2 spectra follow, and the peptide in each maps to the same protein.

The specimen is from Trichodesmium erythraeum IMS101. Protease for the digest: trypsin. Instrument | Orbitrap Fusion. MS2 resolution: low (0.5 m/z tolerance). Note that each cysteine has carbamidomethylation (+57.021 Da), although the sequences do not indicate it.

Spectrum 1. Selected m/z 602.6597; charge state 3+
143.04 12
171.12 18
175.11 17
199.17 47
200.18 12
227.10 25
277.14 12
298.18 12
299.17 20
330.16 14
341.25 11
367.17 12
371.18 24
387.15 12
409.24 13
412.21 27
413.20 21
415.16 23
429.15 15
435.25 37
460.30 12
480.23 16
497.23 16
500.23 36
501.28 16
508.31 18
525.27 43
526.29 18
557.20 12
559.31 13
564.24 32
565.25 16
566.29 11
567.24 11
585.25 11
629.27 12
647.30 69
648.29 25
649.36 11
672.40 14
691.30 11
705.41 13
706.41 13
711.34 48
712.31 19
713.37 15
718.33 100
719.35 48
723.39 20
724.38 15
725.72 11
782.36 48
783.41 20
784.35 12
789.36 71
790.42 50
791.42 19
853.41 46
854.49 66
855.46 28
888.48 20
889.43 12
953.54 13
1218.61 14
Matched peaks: 175.11 is y1 | 435.25 is y3 | 564.24 is y4 | 711.34 is y5 | 782.36 is y6 | 853.41 is y7 | 227.10 is b2 | 298.18 is b3 | 412.21 is b4 | 525.27 is b5 | 723.39 is b7 | 854.49 is b8 | 953.54 is b9 | 508.31 is b5-NH3 | 705.41 is b7-H2O | 199.17 is a2 | 526.29 is b5 isotope | 712.31 is y5 isotope | 783.41 is y6 isotope | 855.46 is b8 isotope
Sequence: LLANIPTMVAAFELM[Oxidation]R - 99%

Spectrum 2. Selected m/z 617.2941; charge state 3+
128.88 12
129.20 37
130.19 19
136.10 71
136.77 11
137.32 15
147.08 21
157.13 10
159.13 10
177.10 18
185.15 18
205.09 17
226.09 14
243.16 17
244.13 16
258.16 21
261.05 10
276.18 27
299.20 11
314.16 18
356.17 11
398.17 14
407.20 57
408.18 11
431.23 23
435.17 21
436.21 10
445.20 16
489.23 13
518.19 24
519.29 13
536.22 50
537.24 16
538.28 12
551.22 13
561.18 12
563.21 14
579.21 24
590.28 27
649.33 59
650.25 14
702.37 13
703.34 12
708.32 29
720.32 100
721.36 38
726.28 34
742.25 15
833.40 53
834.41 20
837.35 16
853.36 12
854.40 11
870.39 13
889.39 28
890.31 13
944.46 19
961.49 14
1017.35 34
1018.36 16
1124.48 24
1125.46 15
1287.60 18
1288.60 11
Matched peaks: 147.08 is y1 | 276.18 is y2 | 407.20 is y3 | 536.22 is y4 | 649.33 is y5 | 720.32 is y6 | 833.40 is y7 | 961.49 is y8 | 1124.48 is y9 | 1287.60 is y10 | 205.09 is b2 | 435.17 is b4 | 563.21 is b5 | 726.28 is b6 | 889.39 is b7 | 445.20 is b7^2+ | 1017.35 is b8 | 129.20 is y1-H2O | 258.16 is y2-H2O | 518.19 is y4-H2O | 702.37 is y6-H2O | 944.46 is y8-NH3 | 177.10 is a2 | 708.32 is y11^2+ or b6-H2O | 136.10 is immonium Y | 408.18 is y3 isotope | 537.24 is y4 isotope | 650.25 is y5 isotope | 721.36 is y6 isotope | 834.41 is y7 isotope | 890.31 is b7 isotope | 1018.36 is b8 isotope | 1125.46 is y9 isotope | 1288.60 is y10 isotope
Sequence: FGDDKYYQIALEMEK - 99%

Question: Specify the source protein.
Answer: Citrate synthase (Tery_1580, Q115G4).

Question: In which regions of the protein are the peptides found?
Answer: LLANIPTMVAAFELMR (129-144), FGDDKYYQIALEMEK (287-301).

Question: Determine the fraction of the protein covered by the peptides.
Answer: Residue count: 31 covered of 383 total (8%).